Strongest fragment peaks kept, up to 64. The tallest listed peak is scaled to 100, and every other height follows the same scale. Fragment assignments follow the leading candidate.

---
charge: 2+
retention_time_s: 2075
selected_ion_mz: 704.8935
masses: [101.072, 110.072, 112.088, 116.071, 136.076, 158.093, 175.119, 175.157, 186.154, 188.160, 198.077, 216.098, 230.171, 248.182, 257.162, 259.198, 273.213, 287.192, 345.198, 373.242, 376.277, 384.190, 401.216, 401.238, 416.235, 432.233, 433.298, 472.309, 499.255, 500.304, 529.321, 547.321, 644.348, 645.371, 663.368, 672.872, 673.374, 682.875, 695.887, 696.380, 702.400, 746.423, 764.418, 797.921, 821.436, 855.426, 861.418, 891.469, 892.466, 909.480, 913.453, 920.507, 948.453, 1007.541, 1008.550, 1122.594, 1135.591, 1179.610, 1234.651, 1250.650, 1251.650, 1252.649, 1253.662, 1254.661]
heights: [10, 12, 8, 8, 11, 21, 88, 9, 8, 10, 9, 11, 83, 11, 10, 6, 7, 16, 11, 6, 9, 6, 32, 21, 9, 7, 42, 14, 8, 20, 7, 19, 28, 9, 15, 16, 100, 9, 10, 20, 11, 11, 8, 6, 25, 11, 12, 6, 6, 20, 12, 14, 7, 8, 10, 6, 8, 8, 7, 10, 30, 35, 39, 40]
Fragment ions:
  175.12 y1 +R
  645.37 y6
  746.42 y7 +T
  909.48 y8 +Y
  1008.55 y9 +V
  1122.59 y10 +N
  287.19 b1 +[+229.1629]-G
  401.24 b2 +N
  500.30 b3 +V
  663.37 b4 +Y
  764.42 b5 +T
  821.44 b6 +G
  920.51 b7 +V
  1007.54 b8 +S
  1135.59 b9 +Q
  158.09 y1-17
  257.16 y2-17
  891.47 y8-18
  259.20 a1
  373.24 a2
  472.31 a3
  695.89 precursor-18^2+
  696.38 precursor-17^2+
  101.07 immonium Q
  112.09 immonium R-17
  136.08 immonium Y
  230.17 whole tag
  892.47 y8-18 isotope
First choice: [+229.1629]-GNVYTGVSQVR
Est. probability: 99%
Modifications: a TMT 6/10/11-plex tag on the N-terminus
Elemental formula: C58[13C]4H102N17[15N]O19
Monoisotopic mass: 1407.7673 Da
Precursor mass error: +3.6 ppm
Precursor neutral mass: 1407.772 Da
Residues whose order the peaks leave open: none

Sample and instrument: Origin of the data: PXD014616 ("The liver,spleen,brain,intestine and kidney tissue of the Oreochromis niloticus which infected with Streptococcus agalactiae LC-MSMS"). The biological source of the sample is Oreochromis niloticus niloticus. Recorded for this sample: fraction: 5. Proteolytic enzyme: trypsin. Instrument: Q Exactive (fragmentation by HCD).